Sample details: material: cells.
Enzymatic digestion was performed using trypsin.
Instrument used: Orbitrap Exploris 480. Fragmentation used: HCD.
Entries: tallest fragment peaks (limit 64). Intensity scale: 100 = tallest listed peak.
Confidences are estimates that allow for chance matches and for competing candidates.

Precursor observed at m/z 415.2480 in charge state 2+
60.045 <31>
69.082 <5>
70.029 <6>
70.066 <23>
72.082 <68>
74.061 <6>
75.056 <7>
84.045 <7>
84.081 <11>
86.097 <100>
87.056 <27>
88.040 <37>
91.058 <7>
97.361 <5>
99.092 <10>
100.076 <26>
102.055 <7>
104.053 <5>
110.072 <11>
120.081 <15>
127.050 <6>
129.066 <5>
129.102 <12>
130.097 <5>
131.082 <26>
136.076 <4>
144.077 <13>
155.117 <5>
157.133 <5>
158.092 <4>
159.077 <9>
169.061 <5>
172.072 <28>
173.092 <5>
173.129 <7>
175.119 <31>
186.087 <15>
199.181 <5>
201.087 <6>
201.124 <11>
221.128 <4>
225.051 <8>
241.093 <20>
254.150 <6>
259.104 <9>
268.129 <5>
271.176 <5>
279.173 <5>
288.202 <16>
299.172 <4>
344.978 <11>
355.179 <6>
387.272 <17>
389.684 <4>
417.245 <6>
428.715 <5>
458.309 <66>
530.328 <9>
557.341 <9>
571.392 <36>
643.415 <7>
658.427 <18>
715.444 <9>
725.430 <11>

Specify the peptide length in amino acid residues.
Peptide length = 8 residues.

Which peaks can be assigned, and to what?
175.119 y1 | 288.202 y2 | 387.272 y3 | 458.309 y4 | 571.392 y5 | 658.427 y6 | 715.444 y7 | 172.072 b2 | 259.104 b3 | 158.092 y1-NH3 | 271.176 y2-NH3 | 241.093 b3-H2O | 87.056 a1 | 144.077 a2 | 173.129 internal SI-CO | 201.124 internal SI | 60.045 immonium S | 72.082 immonium V | 86.097 immonium L/I

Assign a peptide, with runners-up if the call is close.
NGSIAVLR [0.99]
Further peaks fit a co-eluting peptide: GQLIIER/2 at m/z 414.75, with 186.087 b2 | 299.172 b3 | 417.245 y3 | 530.328 y4 | 643.415 y5